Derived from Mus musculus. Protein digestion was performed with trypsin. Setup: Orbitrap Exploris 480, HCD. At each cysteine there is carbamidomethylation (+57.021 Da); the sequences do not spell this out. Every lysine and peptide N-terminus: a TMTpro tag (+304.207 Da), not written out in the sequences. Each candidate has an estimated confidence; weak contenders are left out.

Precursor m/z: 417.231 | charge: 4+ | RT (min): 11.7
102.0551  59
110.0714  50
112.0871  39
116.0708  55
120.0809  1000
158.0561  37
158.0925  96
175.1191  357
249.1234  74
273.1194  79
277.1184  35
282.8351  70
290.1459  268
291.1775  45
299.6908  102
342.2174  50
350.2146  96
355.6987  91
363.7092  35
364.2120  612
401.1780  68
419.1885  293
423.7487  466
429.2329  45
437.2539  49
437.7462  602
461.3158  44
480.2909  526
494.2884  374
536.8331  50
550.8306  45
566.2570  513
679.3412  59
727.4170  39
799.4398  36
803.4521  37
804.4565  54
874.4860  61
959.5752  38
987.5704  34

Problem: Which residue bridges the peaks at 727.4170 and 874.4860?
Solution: gap=147.0690; residue=phenylalanine (F); residue mass=147.0684

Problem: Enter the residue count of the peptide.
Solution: A total of 10 residues.

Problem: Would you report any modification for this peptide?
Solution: Nope.

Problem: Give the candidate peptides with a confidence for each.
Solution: RHEFLIFEDR [99%]

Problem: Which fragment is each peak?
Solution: {"120.0809": "imm. F", "364.2120": "b3++", "437.7462": "b4++", "566.2570": "y4+", "494.2884": "b5++", "175.1191": "y1+", "419.1885": "y3+", "290.1459": "y2+", "299.6908": "b2++", "158.0925": "y1-NH3+", "355.6987": "b3-NH3++", "273.1194": "y2-NH3+", "249.1234": "internal-EF-CO", "401.1780": "y3-H2O+", "874.4860": "b4+", "679.3412": "y5+", "102.0551": "imm. E", "110.0714": "imm. H", "429.2329": "b4-NH3++", "550.8306": "b6++", "291.1775": "b2-NH3++", "461.3158": "b1+", "112.0871": "imm. R-NH3", "727.4170": "b3+", "959.5752": "a5+", "277.1184": "internal-EF", "987.5704": "b5+"}

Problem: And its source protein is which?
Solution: Uridine 5'-monophosphate synthase (Umps, P13439), residues 304 to 313.